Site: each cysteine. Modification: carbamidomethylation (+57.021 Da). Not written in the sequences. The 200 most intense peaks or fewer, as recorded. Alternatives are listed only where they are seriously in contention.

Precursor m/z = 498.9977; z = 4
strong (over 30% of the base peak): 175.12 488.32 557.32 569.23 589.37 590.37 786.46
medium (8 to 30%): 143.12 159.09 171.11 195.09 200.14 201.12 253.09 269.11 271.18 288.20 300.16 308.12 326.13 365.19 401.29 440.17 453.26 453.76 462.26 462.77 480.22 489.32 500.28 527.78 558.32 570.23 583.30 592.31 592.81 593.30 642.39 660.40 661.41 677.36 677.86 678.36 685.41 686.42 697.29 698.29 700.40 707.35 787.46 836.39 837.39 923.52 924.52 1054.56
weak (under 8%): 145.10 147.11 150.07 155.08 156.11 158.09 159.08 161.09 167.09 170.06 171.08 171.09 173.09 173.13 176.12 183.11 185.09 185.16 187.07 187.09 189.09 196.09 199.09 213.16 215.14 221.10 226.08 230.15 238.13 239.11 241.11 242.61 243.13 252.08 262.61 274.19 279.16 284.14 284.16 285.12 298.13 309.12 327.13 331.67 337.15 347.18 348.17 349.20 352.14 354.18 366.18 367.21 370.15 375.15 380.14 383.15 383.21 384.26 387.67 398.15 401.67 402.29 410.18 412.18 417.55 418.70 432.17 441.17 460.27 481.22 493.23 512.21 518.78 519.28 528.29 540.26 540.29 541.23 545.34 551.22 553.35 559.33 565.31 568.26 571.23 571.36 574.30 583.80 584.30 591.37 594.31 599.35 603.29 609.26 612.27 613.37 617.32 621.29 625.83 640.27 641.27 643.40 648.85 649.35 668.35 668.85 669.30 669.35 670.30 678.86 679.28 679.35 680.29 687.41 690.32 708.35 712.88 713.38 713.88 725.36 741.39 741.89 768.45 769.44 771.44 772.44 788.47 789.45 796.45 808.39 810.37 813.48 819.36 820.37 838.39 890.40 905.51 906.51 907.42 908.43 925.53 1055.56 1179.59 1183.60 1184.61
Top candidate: HGMWGAGLEMHTKPWVR
Probability correct: 99%
PTMs: none
Molecular formula: C90H133N27O21S2
Monoisotopic mass: 1991.9611 Da
Explained intensity: 56%
Bonds covered: 15 of 16
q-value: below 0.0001
Residues whose order the peaks leave open: H1-G2
Identified fragments: 143.12 = internal GL-CO; 158.09 = y1-NH3; 159.09 = Imm-W; 167.09 = a2; 171.11 = internal GL; 175.12 = y1; 176.12 = y1 iso1; 195.09 = b2; 196.09 = b2 iso1; 215.14 = internal LE-CO; 221.10 = internal HT-H2O; 230.15 = internal TK; 239.11 = internal HT; 241.11 = internal MH-CO; 243.13 = internal LE; 269.11 = internal MH; 274.19 = y2; 279.16 = y4(2+); 284.14 = internal PW; 285.12 = b5(2+); 298.13 = a3; 300.16 = internal GLE; 308.12 = b3-H2O; 309.12 = b3-H2O iso1; 326.13 = b3; 327.13 = b3 iso1; 349.20 = internal HTK-H2O; 352.14 = internal MHT-H2O; 367.21 = internal HTK; 370.15 = internal MHT; 375.15 = internal GMW; 380.14 = internal EMH-H2O; 383.21 = internal PWV; 398.15 = internal EMH; 432.17 = internal GMWG; 453.26 = y7-H2O(2+); 453.76 = y7-H2O(2+) iso1; 460.27 = y3; 462.26 = y7(2+); 462.77 = y7(2+) iso1; 512.21 = b4; 518.78 = y8-H2O(2+); 519.28 = y8-H2O(2+) iso1; 527.78 = y8(2+); 528.29 = y8(2+) iso1; 540.29 = y4-NH3; 541.23 = a5; 551.22 = b5-H2O; 557.32 = y4; 558.32 = y4 iso1; 559.33 = y4 iso2; 569.23 = b5; 570.23 = b5 iso1; 583.30 = y9-H2O(2+); 583.80 = y9-H2O(2+) iso1; 584.30 = y9-H2O(2+) iso2; 592.31 = y9(2+); 592.81 = y9(2+) iso1; 612.27 = a6; 640.27 = b6; 641.27 = b6 iso1; 648.85 = y10(2+); 649.35 = y10(2+) iso1; 668.35 = y11-H2O(2+); 668.85 = y11-H2O(2+) iso1; 669.30 = a7; 669.35 = y11-H2O(2+) iso2; 670.30 = a7 iso1; 677.36 = y11(2+); 677.86 = y11(2+) iso1; 678.36 = y11(2+) iso2; 678.86 = y11(2+) iso3; 679.28 = b7-H2O; 685.41 = y5; 686.42 = y5 iso1; 697.29 = b7; 698.29 = b7 iso1; 712.88 = y12(2+); 713.38 = y12(2+) iso1; 713.88 = y12(2+) iso2; 741.39 = y13(2+); 741.89 = y13(2+) iso1; 768.45 = y6-H2O; 769.44 = y6-NH3; 786.46 = y6; 787.46 = y6 iso1; 788.47 = y6 iso2; 810.37 = b8; 905.51 = y7-H2O; 906.51 = y7-H2O iso1; 923.52 = y7; 924.52 = y7 iso1; 925.53 = y7 iso2; 1054.56 = y8; 1055.56 = y8 iso1; 1183.60 = y9; 1184.61 = y9 iso1

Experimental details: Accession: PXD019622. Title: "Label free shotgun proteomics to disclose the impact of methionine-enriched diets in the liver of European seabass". The sample analysed here came from Dicentrarchus labrax. Experimental condition: material: liver; time: 85 days of feeding. Cleavage enzyme: trypsin. What were the spectra measured on? Q Exactive.